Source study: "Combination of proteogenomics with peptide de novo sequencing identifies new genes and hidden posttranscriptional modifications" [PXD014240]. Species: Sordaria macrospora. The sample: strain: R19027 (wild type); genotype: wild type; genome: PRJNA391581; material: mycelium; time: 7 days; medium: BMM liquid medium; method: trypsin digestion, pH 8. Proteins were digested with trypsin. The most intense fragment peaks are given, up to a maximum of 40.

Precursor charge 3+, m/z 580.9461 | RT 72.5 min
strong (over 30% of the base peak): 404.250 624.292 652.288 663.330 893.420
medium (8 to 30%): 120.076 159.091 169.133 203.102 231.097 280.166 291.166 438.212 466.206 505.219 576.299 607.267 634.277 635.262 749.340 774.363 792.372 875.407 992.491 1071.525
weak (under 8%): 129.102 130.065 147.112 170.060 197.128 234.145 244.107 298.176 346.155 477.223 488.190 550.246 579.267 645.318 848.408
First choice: WGFGGFPVTESGDIGSK (99%)
PTMs: none
Elemental formula: C80H113N19O25
Theoretical neutral mass: 1739.8155 Da
Error: +0.6 ppm
Fragment assignments:
mz,ion
129.102,y1-H2O
147.112,y1
159.091,immonium W
169.133,int(PV-CO)
197.128,int(PV)
203.102,int(TE-CO)
231.097,int(TE)
234.145,y2
244.107,b2
280.166,int(PVT-H2O)
291.166,y3
298.176,int(PVT)
404.250,y4
438.212,y9-H2O²⁺
477.223,a5
505.219,b5
576.299,y6
624.292,a6
634.277,b6-H2O
645.318,y7-H2O
652.288,b6
663.330,y7
749.340,b7
774.363,y8-H2O
792.372,y8
848.408,b8
875.407,y9-H2O
893.420,y9
992.491,y10
1071.525,y11-H2O